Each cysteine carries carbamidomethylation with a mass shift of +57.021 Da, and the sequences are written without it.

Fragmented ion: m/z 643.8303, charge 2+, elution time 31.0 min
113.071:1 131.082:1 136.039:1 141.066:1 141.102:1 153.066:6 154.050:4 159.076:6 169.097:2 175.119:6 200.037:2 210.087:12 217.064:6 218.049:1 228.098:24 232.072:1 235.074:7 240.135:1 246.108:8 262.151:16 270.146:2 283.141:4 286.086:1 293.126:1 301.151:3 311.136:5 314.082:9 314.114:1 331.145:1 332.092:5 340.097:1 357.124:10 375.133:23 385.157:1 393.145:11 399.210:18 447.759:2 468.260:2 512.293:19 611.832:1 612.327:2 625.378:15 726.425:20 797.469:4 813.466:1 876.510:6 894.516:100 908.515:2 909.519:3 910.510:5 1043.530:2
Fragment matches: y1 +R = 175.12, y2 +S = 262.15, y3 +H = 399.21, y4 +L = 512.29, y5 +L = 625.38, y6 +T = 726.43, y7 +A = 797.47, y8 +P = 894.52, y8^2 = 447.76, b2 +AS = 159.08, b3 +S = 246.11, b4 +M(+15.99) = 393.15, y8-H2O = 876.51, b2-H2O = 141.07, b3-H2O = 228.10, b4-H2O = 375.13, a2 = 131.08, precursor-CH4SO^2 = 611.83, int PA-CO = 141.10, int PA = 169.10, int SM(+15.99)-H2O = 217.06, int SM(+15.99) = 235.07, int PAT = 270.15
Likeliest peptide: ASSM(+15.99)PATLLHSR 0.99
PTMs: oxidation on M4 | Molecular formula: C53H91N17O18S | Calculated mass: 1285.6449 Da | Backbone bonds with an ion: 10 of 11 | From protein: KN motif and ankyrin repeat domain-containing protein 4 (KANK4, Q5T7N3) | Species: Homo sapiens | Stretches of unproven order: A1-S2

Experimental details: The analysed material came from Homo sapiens. The peptides result from digestion with trypsin. Ion dissociation was performed by HCD.